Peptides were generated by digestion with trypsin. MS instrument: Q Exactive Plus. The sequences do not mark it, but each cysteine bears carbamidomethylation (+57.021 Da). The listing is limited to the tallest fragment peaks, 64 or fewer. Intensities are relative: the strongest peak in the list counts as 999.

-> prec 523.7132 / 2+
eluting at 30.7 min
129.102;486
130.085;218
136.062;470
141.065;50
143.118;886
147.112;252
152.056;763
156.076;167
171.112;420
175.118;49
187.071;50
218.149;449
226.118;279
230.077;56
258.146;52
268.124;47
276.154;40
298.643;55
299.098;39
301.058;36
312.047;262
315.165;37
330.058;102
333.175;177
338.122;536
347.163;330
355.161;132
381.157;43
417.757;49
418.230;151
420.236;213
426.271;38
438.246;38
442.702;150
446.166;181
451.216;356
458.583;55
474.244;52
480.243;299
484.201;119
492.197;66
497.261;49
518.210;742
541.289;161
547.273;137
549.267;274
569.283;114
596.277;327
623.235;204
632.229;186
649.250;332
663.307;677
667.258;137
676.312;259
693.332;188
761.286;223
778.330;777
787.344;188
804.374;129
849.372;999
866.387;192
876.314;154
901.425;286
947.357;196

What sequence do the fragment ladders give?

Neutral precursor mass: 1045.412 Da, from m/z 523.7132 at charge 2+.

The y series is read from the C-terminus and starts from water plus a proton (19.018):
y1 147.112: +128.094 = K
y2 218.149: +71.037 = A
y3 333.175: +115.026 = D
y4 480.243: +147.068 = F
y 761.286: +281.043 = an unresolved gap
y 876.314: +115.028 = D
y 947.357: +71.043 = A
Going from the last y ion to the whole peptide (MH+): 99.06 = V

Combined: VAD[281.043]FDAK. These steps give only the mass of each gap.

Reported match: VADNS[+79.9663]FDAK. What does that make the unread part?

281.043 Da is NS[+79.9663], whose residues add up to 281.041.
The whole peptide comes to 1045.412 Da, against 1045.412 measured.

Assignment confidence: very strong, 99%
Peaks accounted for:
147.112 y1
218.149 y2
333.175 y3
480.243 y4
761.286 y6
876.314 y7
947.357 y8
171.112 b2
129.102 y1-18
130.085 y1-17
315.165 y3-18
549.267 y5-98
663.307 y6-98
778.330 y7-98
849.372 y8-98
268.124 b3-18
143.118 a2
258.146 a3
187.071 AD internal
230.077 DN internal